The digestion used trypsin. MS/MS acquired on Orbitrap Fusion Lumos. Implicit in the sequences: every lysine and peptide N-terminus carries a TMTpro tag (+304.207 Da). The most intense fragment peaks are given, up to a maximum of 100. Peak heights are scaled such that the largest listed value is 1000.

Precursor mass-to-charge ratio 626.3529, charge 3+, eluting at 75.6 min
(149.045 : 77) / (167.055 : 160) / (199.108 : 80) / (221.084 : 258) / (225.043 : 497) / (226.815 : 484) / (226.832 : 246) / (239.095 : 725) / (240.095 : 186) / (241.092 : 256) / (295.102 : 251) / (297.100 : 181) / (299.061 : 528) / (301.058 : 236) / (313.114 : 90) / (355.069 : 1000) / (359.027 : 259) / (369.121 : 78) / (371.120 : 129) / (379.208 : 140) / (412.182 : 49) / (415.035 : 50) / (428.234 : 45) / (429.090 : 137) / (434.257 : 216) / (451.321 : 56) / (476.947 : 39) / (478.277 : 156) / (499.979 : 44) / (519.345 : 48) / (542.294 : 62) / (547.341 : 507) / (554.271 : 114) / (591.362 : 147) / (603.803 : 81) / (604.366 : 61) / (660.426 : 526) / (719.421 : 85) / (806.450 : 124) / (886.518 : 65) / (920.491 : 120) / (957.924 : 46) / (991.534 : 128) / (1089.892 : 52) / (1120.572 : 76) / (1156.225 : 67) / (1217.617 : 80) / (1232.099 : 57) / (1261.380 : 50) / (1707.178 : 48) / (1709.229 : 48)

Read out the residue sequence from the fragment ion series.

The precursor appears at m/z 626.3529 with charge 3+; its neutral mass is 1876.037 Da.

Reading from the C-terminal end, the y series starts at water plus a proton (19.018):
y 379.208: +360.190 = a gap of unknown composition
y 478.277: +99.069 = V
y 591.362: +113.085 = L/I
y 719.421: +128.059 = Q
y 806.450: +87.029 = S
y 920.491: +114.041 = N
y 991.534: +71.043 = A
y 1120.572: +129.038 = E
y 1217.617: +97.045 = P
Between the last y ion and the whole peptide (MH+): 659.43 = a gap of unknown composition

b series, read from the N-terminus, beginning at a proton (1.007):
b1 434.257: +433.250 = tentatively E, after taking off the terminal +304.21
b2 547.341: +113.084 = L/I
b3 660.426: +113.085 = L/I
b5 886.518: +226.092 = possibly E + P (order not shown)

These singly charged ions give only part of the sequence: {433.250}LLPEANSQLV{360.190}. Mass does not tell L from I, so L stands for either.

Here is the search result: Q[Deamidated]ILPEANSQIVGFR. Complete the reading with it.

433.250: [TMTpro]-Q[Deamidated], 433.250 by calculation
360.190: GFR, 360.191 by calculation
Whole peptide: calculated 1876.038 Da, measured 1876.037.

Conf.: very high
Peak identities:
- y3, 379.208
- y4, 478.277
- y5, 591.362
- y6, 719.421
- y7, 806.450
- y8, 920.491
- y9, 991.534
- y10, 1120.572
- y11, 1217.617
- b1, 434.257
- b2, 547.341
- b3, 660.426
- b5, 886.518
- a2, 519.345
- internal-PEAN, 412.182